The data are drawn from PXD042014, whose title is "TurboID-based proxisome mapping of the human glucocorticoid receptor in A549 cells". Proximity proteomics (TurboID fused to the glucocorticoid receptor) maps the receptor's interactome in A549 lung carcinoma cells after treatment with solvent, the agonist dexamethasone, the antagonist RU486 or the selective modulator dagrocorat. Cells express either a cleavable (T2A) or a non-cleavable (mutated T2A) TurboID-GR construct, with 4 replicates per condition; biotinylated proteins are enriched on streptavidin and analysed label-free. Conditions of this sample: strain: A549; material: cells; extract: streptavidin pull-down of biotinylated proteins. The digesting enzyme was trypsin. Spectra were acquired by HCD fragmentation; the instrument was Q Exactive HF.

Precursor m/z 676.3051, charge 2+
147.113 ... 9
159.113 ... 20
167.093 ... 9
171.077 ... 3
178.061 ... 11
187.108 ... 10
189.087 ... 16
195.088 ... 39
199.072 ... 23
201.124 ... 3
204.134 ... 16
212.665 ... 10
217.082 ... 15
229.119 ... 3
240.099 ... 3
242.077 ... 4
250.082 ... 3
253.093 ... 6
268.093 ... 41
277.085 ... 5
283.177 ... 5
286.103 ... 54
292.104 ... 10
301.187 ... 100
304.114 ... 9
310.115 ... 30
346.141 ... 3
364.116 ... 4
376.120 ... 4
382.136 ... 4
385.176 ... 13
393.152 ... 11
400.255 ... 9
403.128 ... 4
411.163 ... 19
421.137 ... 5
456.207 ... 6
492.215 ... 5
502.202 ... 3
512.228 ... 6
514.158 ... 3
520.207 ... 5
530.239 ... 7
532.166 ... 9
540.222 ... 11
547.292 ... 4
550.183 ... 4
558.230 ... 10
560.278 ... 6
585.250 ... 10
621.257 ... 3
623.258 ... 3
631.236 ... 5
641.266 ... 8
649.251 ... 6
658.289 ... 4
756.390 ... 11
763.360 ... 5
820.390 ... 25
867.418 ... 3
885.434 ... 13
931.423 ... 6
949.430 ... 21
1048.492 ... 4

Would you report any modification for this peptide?
Yes. Reportable: oxidation on M9.

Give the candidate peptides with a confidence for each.
DTSVEGSEM(ox)VPGK
Match confidence: almost certain

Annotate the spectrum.
y1 147.113, y2-NH3 187.108, a2 189.087, b2-H2O 199.072, int(VE-CO) 201.124, y2 204.134, b2 217.082, int(VE) 229.119, int(EM(ox)) 277.085, y3-H2O 283.177, b3-H2O 286.103, y3 301.187, b3 304.114, int(SEM(ox)) 364.116, b4-H2O 385.176, y4 400.255, int(GSEM(ox)) 421.137, y5 547.292, y8-CH4SO 756.390, y7 763.360, y8 820.390, y9-CH4SO 885.434, y9-H2O 931.423, y9 949.430, y10 1048.492

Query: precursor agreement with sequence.
Since the calculated m/z is 676.3059, the error works out to -1.2 ppm.

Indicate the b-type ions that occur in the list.
b2 and b3.

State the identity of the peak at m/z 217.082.
m/z: 217.082 | Ion: b2 | Description: the first 2 residues (DT), charge 1+